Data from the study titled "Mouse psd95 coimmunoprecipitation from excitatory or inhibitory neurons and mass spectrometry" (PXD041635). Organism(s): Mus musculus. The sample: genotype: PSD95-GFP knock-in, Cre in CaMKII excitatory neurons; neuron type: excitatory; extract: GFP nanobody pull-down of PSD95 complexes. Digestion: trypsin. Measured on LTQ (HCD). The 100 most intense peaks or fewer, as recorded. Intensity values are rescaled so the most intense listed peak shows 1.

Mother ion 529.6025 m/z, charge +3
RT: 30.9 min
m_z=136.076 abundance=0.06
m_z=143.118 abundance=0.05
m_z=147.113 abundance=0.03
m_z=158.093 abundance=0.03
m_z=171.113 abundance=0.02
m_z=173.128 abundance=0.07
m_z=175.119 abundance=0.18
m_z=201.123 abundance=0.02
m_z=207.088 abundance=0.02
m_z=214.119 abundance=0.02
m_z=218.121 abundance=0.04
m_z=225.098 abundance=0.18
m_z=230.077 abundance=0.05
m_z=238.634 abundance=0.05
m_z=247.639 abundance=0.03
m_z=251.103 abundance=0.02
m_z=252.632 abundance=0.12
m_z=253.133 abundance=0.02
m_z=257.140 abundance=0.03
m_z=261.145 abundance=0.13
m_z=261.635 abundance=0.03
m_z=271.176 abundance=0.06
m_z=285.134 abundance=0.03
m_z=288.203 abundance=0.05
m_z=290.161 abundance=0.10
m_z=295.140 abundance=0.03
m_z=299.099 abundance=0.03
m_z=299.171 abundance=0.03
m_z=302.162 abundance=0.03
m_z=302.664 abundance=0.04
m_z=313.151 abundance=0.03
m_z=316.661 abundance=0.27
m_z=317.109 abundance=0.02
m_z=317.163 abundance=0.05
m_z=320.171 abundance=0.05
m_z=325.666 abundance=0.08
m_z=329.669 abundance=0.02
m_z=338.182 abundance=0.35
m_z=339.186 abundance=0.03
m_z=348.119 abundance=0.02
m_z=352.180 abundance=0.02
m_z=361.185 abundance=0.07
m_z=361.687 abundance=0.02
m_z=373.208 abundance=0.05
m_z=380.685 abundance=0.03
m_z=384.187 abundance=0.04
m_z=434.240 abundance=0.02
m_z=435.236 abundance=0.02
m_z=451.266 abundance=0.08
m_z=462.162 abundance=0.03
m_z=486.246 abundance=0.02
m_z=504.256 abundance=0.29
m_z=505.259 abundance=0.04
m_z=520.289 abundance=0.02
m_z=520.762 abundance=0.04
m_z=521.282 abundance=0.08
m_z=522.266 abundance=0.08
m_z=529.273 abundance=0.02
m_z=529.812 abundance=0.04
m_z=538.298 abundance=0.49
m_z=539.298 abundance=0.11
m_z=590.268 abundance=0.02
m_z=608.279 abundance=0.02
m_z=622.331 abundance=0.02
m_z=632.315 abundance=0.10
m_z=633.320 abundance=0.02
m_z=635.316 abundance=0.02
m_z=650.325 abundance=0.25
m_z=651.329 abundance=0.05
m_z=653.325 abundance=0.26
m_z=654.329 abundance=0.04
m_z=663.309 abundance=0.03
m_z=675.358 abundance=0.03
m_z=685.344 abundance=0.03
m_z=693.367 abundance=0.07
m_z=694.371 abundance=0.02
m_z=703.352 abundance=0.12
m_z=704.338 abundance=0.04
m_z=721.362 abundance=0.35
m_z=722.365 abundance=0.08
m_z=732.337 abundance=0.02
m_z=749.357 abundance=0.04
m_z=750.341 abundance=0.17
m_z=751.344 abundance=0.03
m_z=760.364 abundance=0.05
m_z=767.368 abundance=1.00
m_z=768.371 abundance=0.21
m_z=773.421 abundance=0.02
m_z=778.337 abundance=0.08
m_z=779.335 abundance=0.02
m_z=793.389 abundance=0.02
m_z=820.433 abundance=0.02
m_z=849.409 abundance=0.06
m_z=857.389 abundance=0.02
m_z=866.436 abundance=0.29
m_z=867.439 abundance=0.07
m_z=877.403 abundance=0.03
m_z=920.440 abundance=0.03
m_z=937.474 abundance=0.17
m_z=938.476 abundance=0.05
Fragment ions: {"767.368": "y6", "538.298": "y4", "338.182": "b3", "721.362": "b7", "504.256": "b5-18", "866.436": "y7", "316.661": "b6-18^2", "653.325": "y5", "650.325": "b6", "768.371": "y6 13C", "225.098": "b2", "175.119": "y1", "750.341": "y6-17", "937.474": "y8", "252.632": "b5-18^2", "703.352": "b7-18", "539.298": "y4 13C", "632.315": "b6-18", "722.365": "b7 13C", "451.266": "y3", "522.266": "b5", "325.666": "b6^2", "693.367": "a7", "361.185": "b7^2", "867.439": "y7 13C", "173.128": "SL-28 internal", "849.409": "y7-17", "271.176": "y2-17", "136.076": "immonium Y", "143.118": "AV-28 internal", "288.203": "y2", "938.476": "y8 13C", "320.171": "b3-18", "317.163": "b6-18^2 13C", "651.329": "b6 13C", "230.077": "ND internal", "218.121": "b4^2", "654.329": "y5 13C", "704.338": "b7-17", "749.357": "y6-18", "384.187": "y6^2", "505.259": "b5-18 13C", "920.440": "y8-17", "299.099": "NDS-18 internal", "158.093": "y1-17", "313.151": "PSQ internal", "339.186": "b3 13C", "751.344": "y6-17 13C", "295.140": "PSQ-18 internal", "299.171": "QAV internal", "261.635": "b5^2", "820.433": "b8", "251.103": "SY internal", "635.316": "y5-18", "317.109": "NDS internal", "207.088": "b2-18", "622.331": "a6", "253.133": "b5-18^2 13C", "214.119": "VN internal", "361.687": "b7^2 13C", "352.180": "b7-18^2", "171.113": "AV internal", "633.320": "b6-18 13C", "694.371": "a7 13C", "201.123": "SL internal", "434.240": "y3-17", "520.289": "y4-18", "435.236": "b4"}
Possible sequences:
* HSLPSQAVNDSYLR	0.99
Chemical formula: C68H107N21O23 | Mass error: +0.5 ppm | Matched intensity: 85% | Bonds covered: 12 of 13 | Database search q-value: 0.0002 | Precursor neutral mass: 1585.786 Da | Residues the ladder does not order: H1-S2